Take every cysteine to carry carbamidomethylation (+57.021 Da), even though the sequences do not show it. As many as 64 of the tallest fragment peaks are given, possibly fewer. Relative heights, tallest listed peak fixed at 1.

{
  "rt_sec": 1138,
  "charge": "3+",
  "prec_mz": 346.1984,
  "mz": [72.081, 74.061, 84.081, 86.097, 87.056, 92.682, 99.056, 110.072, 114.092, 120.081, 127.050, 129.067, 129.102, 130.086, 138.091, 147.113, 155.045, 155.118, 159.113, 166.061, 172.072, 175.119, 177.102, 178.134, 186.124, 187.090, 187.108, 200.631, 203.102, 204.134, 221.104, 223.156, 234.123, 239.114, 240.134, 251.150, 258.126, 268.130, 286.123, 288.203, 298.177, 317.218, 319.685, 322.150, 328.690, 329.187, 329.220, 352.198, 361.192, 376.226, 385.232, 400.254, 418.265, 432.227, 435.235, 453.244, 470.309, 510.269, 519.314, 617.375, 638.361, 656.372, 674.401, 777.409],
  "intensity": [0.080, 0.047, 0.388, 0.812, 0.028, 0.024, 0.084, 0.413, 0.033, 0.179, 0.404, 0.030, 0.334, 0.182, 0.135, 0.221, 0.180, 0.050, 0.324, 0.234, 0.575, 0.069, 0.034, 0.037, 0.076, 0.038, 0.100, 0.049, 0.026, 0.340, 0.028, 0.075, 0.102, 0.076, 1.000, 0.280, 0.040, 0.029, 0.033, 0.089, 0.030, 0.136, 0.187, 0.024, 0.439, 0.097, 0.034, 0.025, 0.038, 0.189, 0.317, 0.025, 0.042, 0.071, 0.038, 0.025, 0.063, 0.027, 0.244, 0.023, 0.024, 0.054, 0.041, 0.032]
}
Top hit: N[Ammonia-loss]GIIHTTIGK
Chance of being right: 60%
Lower-ranked matches: n/a
Peak annotations: 74.061 y1++, 84.081 imm. K-NH3, 86.097 imm. L/I, 110.072 imm. H, 127.050 a2, 129.102 y1-H2O, 130.086 y1-NH3, 147.113 y1, 155.045 b2, 159.113 y3++, 186.124 y2-H2O, 187.108 y2-NH3, 200.631 y4-H2O++, 203.102 int TT, 204.134 y2, 221.104 int HT-H2O, 223.156 int IH-CO, 239.114 int HT, 240.134 a3, 251.150 int IH, 268.130 b3, 317.218 y3, 319.685 y6-H2O++, 328.690 y6++, 352.198 int IHT, 376.226 y7-H2O++, 385.232 y7++, 400.254 y4-H2O, 418.265 y4, 453.244 int IHTT, 519.314 y5, 638.361 y6-H2O, 656.372 y6

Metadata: Sample details: method: data-dependent acquisition. Digestion of the proteins employed trypsin. These are HCD spectra.